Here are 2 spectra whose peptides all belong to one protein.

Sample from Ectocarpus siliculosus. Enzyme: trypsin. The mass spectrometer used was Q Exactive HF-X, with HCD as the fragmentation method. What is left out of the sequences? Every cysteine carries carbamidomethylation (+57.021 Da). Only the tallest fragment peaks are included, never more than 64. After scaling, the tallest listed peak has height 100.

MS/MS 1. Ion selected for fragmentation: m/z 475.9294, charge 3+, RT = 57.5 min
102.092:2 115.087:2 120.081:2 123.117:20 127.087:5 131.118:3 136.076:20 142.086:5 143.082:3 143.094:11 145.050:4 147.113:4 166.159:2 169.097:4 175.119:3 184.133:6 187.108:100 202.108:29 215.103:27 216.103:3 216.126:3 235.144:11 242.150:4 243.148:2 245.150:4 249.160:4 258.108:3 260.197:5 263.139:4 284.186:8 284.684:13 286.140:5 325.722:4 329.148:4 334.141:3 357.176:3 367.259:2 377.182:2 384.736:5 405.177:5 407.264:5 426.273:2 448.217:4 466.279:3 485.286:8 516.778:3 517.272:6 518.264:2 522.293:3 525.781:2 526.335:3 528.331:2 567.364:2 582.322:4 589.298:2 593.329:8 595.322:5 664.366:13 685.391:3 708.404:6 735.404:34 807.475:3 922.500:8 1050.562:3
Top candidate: VYLQDVLEYKR (very high, 99%)
Identified fragments:
102.092 2 ?
115.087 2 ?
120.081 2 ?
123.117 20 ?
127.087 5 ?
131.118 3 ?
136.076 20 imm Y
142.086 5 ?
143.082 3 ?
143.094 11 ?
145.050 4 ?
147.113 4 ?
166.159 2 ?
169.097 4 ?
175.119 3 y1
184.133 6 ?
187.108 100 ?
202.108 29 ?
215.103 27 ?
216.103 3 ?
216.126 3 ?
235.144 11 a2
242.150 4 ?
243.148 2 ?
245.150 4 ?
249.160 4 ?
258.108 3 ?
260.197 5 ?
263.139 4 b2
284.186 8 ?
284.684 13 ?
286.140 5 ?
325.722 4 ?
329.148 4 ?
334.141 3 ?
357.176 3 ?
367.259 2 ?
377.182 2 ?
384.736 5 ?
405.177 5 ?
407.264 5 ?
426.273 2 ?
448.217 4 ?
466.279 3 y3
485.286 8 ?
516.778 3 y8-H2O++
517.272 6 y8-NH3++
518.264 2 ?
522.293 3 ?
525.781 2 y8++
526.335 3 ?
528.331 2 ?
567.364 2 ?
582.322 4 y9++
589.298 2 ?
593.329 8 ?
595.322 5 y4
664.366 13 ?
685.391 3 ?
708.404 6 y5
735.404 34 ?
807.475 3 y6
922.500 8 y7
1050.562 3 y8
Apparently also in the isolation window: DVAAADFIK (2+, m/z 475.25): y1 147.113, b2 215.103, y2 260.197, b3 286.140, b4 357.176, y3 407.264, y4 522.293, y5 593.329, y6 664.366, y7 735.404

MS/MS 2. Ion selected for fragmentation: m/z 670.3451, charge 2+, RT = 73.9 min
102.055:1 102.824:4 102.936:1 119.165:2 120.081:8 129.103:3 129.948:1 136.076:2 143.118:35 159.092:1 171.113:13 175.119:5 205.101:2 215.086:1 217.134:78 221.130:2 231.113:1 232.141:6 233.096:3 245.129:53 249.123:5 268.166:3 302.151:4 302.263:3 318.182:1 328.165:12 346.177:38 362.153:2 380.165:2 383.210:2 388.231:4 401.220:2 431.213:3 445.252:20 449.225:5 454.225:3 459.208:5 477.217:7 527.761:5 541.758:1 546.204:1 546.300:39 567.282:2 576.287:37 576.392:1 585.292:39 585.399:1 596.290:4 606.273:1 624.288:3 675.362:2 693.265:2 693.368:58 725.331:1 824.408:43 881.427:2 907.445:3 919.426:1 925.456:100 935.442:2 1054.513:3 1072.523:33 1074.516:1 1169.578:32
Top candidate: AVPFTMFTGGVGR (very high, 99%)
Identified fragments:
102.055 1 ?
102.824 4 ?
102.936 1 ?
119.165 2 ?
120.081 8 imm F
129.103 3 ?
129.948 1 ?
136.076 2 ?
143.118 35 a2
159.092 1 ?
171.113 13 b2
175.119 5 y1
205.101 2 int. TM-CO
215.086 1 int. TM-H2O
217.134 78 int. PF-CO
221.130 2 int. FT-CO
231.113 1 int. FT-H2O
232.141 6 y2
233.096 3 int. TM
245.129 53 int. PF
249.123 5 int. FT
268.166 3 b3
302.151 4 ?
302.263 3 ?
318.182 1 ?
328.165 12 int. PFT-H2O
346.177 38 int. PFT
362.153 2 int. FTM-H2O
380.165 2 int. FTM
383.210 2 ?
388.231 4 y4
401.220 2 ?
431.213 3 ?
445.252 20 y5
449.225 5 ?
454.225 3 y9-H2O++
459.208 5 ?
477.217 7 int. PFTM
527.761 5 y10-H2O++
541.758 1 ?
546.204 1 ?
546.300 39 y6
567.282 2 ?
576.287 37 y11-H2O++
576.392 1 ?
585.292 39 y11++
585.399 1 ?
596.290 4 ?
606.273 1 ?
624.288 3 int. PFTMF
675.362 2 y7-H2O
693.265 2 ?
693.368 58 y7
725.331 1 int. PFTMFT
824.408 43 y8
881.427 2 ?
907.445 3 y9-H2O
919.426 1 ?
925.456 100 y9
935.442 2 ?
1054.513 3 y10-H2O
1072.523 33 y10
1074.516 1 ?
1169.578 32 y11

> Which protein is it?
60S ribosomal protein L17 (Esi_0263_0041, D7FU31).

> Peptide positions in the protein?
VYLQDVLEYKR (45-55), AVPFTMFTGGVGR (56-68).

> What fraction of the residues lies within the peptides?
The covered part amounts to 24 of 209 residues (11%).